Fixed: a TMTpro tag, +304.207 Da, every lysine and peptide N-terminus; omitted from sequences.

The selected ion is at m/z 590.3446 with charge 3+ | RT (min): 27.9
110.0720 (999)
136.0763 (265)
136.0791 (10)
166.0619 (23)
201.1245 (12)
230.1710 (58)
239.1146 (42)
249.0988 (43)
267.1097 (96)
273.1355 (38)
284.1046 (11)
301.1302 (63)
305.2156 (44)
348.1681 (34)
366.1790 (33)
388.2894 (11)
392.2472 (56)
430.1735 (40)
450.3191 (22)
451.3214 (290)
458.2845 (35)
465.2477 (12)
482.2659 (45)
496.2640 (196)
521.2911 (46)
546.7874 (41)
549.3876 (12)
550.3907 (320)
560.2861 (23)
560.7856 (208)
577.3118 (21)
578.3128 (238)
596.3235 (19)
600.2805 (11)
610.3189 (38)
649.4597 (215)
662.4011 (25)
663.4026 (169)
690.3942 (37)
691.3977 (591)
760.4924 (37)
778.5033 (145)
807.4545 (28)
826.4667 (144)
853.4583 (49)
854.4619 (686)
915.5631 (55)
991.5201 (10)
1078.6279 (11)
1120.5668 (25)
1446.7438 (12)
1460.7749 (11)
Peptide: SEGLYHEVVK (0.99)
Precursor error: +5.8 ppm
Intensity explained: 92%
Bonds covered: 9 of 9
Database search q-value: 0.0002
Protein: Histone-lysine N-methyltransferase Smyd1 (Smyd1, P97443)
Residues: 321-330
Measured neutral mass: 1768.012 Da
Residues the ladder does not order: none
Fragment annotation: y1+ = 451.3214 | y2+ = 550.3907 | y3+ = 649.4597 | y4+ = 778.5033 | y5+ = 915.5631 | y5++ = 458.2845 | y6+ = 1078.6279 | b1+ = 392.2472 | b2+ = 521.2911 | b3+ = 578.3128 | b4+ = 691.3977 | b5+ = 854.4619 | b6+ = 991.5201 | b6++ = 496.2640 | b7+ = 1120.5668 | b7++ = 560.7856 | b8++ = 610.3189 | y4-H2O+ = 760.4924 | a4+ = 663.4026 | a5+ = 826.4667 | internal HE-CO = 239.1146 | internal HE-H2O = 249.0988 | internal HE = 267.1097 | internal YH-CO = 273.1355 | internal YH = 301.1302 | internal HEV-H2O = 348.1681 | internal HEV = 366.1790 | internal YHE = 430.1735 | internal HEVV = 465.2477 | Imm-H = 110.0720 | Imm-Y = 136.0763 | tag ion = 305.2156

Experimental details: In terms of species, the sample is from Mus musculus. Peptides were produced with trypsin as the protease. Instrument: Q Exactive HF (fragmentation by HCD).